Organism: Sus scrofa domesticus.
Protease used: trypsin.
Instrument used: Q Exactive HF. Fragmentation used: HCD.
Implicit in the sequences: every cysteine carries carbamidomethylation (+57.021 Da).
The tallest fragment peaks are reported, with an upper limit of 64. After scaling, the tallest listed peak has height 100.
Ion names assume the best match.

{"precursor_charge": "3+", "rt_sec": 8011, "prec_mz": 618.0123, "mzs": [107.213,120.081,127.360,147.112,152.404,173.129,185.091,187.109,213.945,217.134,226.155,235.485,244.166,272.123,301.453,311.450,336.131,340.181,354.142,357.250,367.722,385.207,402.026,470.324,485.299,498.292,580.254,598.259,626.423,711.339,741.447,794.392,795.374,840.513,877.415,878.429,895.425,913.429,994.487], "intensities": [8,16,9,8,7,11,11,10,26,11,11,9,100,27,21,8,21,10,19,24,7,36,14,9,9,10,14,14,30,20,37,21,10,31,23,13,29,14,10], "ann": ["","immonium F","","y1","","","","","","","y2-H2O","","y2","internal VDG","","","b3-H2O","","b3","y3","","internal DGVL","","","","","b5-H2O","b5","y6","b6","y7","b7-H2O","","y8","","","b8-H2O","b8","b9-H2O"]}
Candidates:
#1 ESHPFLTTVVDGVLLPK (0.99)
Monoisotopic mass: 1851.0142 Da
Explained intensity: 67%
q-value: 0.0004
Order taken from the database: E1-H3, P4-F5, G12-L14